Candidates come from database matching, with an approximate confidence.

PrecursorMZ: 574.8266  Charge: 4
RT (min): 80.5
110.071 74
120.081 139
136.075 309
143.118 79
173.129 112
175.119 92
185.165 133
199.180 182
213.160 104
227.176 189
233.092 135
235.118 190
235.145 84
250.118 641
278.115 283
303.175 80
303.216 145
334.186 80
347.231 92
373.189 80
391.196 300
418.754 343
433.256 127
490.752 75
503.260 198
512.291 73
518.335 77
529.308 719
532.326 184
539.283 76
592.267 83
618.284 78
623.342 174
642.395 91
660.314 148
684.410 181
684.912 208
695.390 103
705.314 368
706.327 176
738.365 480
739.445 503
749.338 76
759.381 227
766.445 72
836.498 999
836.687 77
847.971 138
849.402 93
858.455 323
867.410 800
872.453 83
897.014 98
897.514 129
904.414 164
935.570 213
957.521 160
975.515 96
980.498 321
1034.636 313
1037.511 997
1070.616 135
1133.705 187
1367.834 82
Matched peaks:
110.071  immonium H
136.075  immonium Y
175.119  y1
185.165  int(LV-28)
199.180  int(LL-28)
213.160  int(LV)
227.176  int(LL)
235.118  int(PH)
250.118  a2
278.115  b2
303.216  y2
334.186  int(PHV)
373.189  b3-18
391.196  b3
418.754  y7^2
433.256  int(PHVV)
529.308  y4
532.326  int(PHVVV)
539.283  int(LVYY)
642.395  y5
684.410  y12^2
684.912  y12^2 isotope
739.445  y6
836.498  y7
897.014  y15^2
897.514  y15^2 isotope
935.570  y8
1034.636  y9
1133.705  y10
1367.834  y12
Assignment: NYLLVYYPHVVVPPLPEKR (99%)
Precursor mass error: -0.3 ppm | Bond coverage: 13 of 18 | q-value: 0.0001 | Stretches of unproven order: N1-Y2, V5-Y7, P8-H9, P16-E17
Another precursor seems to contribute: LGLEDFESLK (2+, m/z 575.80): y3 347.231, y5 623.342, y6 738.365, y7 867.410, y8 980.498, y9 1037.511

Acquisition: Sampled organism(s): Rattus norvegicus. Proteins were proteolysed with trypsin. Mass spectrometer: Orbitrap Exploris 480. Fragmentation method: HCD.